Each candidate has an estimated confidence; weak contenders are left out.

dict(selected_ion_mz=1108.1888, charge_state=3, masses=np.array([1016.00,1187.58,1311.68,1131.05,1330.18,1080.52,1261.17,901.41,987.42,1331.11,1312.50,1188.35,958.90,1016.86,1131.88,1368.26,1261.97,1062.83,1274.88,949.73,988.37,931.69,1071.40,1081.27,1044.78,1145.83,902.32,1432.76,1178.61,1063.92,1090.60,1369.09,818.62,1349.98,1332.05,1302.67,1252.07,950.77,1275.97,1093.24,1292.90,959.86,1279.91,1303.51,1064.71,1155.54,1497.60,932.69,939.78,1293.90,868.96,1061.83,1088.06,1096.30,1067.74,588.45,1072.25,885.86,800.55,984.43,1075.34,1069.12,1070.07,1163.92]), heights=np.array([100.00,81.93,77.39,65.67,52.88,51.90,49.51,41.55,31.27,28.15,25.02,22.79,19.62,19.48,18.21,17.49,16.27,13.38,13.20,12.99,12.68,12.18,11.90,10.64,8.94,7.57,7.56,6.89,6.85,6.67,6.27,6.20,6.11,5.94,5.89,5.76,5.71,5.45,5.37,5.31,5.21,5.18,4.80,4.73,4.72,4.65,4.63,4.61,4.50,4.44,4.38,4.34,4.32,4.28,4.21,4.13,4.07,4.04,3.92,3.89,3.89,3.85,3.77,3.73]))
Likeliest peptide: ISEEEITFLTEGGDPYSDEAAQ[Deamidated]ALM[Oxidation]HPNLK (low); alternatively ISEEEITFLTEGGDPYSDEAAQALM[Oxidation]HPN[Deamidated]LK (very low)
The site of the modification is ambiguous.
Precursor neutral mass: 3321.545 Da
Ion assignments (top candidate): 588.45 b5+, 901.41 y16++, 958.90 y17++, 987.42 y18++, 1016.00 y19++, 1071.40 y20-H2O++, 1080.52 y20++, 1131.05 y21++, 1187.58 y22++, 1261.17 y23++, 1311.68 y24++, 1368.26 y25++, 1432.76 y26++

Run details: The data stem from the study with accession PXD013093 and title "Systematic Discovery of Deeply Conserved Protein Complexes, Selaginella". The analysed material came from Selaginella moellendorffii. Peptides were generated by digestion with trypsin. What were the spectra measured on? Orbitrap Fusion Lumos. The fragment scans are low resolution (about ±0.5 m/z).